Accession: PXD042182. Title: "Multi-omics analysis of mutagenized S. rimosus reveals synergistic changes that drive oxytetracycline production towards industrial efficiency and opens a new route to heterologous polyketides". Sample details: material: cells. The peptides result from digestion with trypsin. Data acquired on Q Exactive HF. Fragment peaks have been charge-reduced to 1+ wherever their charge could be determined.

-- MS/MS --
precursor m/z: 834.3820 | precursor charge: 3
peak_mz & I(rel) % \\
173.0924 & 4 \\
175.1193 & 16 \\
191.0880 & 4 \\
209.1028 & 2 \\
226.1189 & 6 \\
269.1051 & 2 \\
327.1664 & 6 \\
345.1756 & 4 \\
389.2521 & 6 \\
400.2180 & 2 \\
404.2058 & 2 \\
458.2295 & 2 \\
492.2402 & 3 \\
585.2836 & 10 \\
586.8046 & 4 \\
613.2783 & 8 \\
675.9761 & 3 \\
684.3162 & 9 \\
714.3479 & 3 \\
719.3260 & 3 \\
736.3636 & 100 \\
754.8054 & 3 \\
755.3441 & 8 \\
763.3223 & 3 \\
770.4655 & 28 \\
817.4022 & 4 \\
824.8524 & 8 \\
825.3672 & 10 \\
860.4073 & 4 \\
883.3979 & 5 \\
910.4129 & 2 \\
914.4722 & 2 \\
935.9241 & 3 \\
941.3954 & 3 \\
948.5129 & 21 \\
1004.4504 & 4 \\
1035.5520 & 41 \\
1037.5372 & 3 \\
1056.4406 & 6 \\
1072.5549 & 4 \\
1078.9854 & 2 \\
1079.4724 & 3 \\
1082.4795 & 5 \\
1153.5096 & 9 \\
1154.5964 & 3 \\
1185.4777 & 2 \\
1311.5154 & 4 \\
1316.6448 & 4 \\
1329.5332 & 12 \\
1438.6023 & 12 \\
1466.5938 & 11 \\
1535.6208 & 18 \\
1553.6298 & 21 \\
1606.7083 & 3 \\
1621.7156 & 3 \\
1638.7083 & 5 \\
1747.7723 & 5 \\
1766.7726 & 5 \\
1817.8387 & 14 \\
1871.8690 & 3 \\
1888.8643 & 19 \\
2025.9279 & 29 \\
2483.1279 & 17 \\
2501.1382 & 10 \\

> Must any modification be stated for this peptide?
Nope.

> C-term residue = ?
It is arginine (R).

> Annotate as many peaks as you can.
175.1193 → y1 +R
492.2402 → y4 +STE
736.3636 → y6 +PF
948.5129 → y8 +LV
1035.5520 → y9 +S
586.8046 → y10^2+ +H
1316.6448 → y12 +SG
1817.8387 → y17
1888.8643 → y18 +A
2025.9279 → y19 +H
1078.9854 → y20^2+ +M
173.0924 → b2 +AT
345.1756 → b4 +AT
613.2783 → b6 +MH
684.3162 → b7 +A
755.3441 → b8 +A
1056.4406 → b11 +ADD
1185.4777 → b12 +E
1329.5332 → b14 +SG
1466.5938 → b15 +H
1553.6298 → b16 +S
883.3979 → b18^2+ +LV
719.3260 → y6-NH3
1154.5964 → y10-H2O
714.3479 → y13-H2O^2+
1871.8690 → y18-NH3
935.9241 → y18-H2O^2+
1004.4504 → y19-H2O^2+
226.1189 → b3-H2O
327.1664 → b4-H2O
1311.5154 → b14-H2O
1535.6208 → b16-H2O
824.8524 → b17-H2O^2+
1747.7723 → b18-H2O
585.2836 → a6
1438.6023 → a15
2501.1382 → prec
209.1028 → int(HA)
269.1051 → int(MH)

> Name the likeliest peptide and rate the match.
- ATATMHAAADDESGHSLVPFSTER (99%)

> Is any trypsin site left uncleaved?
None.

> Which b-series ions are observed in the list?
b2, b4, b6, b7, b8, b11, b12, b14, b15, b16 and b18.